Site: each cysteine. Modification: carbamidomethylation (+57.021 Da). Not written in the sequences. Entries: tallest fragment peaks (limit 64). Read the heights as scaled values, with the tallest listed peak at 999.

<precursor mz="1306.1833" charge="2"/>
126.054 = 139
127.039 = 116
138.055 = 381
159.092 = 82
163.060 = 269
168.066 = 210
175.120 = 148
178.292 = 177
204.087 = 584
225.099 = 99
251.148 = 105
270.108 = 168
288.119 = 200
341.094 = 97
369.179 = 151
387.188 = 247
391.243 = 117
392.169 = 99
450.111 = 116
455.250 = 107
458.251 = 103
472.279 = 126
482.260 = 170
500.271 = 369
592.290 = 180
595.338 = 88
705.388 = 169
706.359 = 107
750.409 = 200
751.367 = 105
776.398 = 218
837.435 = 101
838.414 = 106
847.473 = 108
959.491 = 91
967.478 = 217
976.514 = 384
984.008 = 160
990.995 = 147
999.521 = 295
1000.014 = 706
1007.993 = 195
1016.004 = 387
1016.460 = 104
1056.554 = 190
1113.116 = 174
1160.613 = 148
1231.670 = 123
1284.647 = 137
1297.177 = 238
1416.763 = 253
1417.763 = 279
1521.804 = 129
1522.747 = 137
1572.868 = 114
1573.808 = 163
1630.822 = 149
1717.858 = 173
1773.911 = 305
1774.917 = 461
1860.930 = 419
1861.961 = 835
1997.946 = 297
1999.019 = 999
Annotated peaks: 175.120 -> y(1) +R | 392.169 -> y(3) +GC | 592.290 -> y(5) +SL | 776.398 -> y(7) +AL | 976.514 -> y(9) +SI | 1231.670 -> y(12) +AAI | 1417.763 -> y(14) +GQ[+0.9840] | 1573.808 -> y(16) +GV | 1717.858 -> y(18) +SG | 1774.917 -> y(19) +G | 1861.961 -> y(20) +S | 1999.019 -> y(21) +H | 1000.014 -> y(21)++ | 1056.554 -> y(22)++ +I | 288.119 -> b(3) +GET | 387.188 -> b(4) +V | 500.271 -> b(5) +L | 750.409 -> b(7) +IH | 837.435 -> b(8) +S | 1522.747 -> b(17) | 959.491 -> y(9)-NH3 | 990.995 -> y(21)-H2O++ | 270.108 -> b(3)-H2O | 369.179 -> b(4)-H2O | 482.260 -> b(5)-H2O | 595.338 -> b(6)-H2O | 472.279 -> a(5) | 1297.177 -> p-H2O++ | 225.099 -> internal HS | 251.148 -> internal IH
Match: GETVLIHSGSGGVGQ[+0.9840]AAISIALSLGCR (about even, 55%)

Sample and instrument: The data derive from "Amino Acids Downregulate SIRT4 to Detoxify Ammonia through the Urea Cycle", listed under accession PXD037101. Source species: Mus musculus. Recorded for this sample: material: liver; extract: carbamyl-lysine peptide immunoenrichment. The proteins were cleaved with trypsin. Measured on Orbitrap Fusion Lumos (HCD).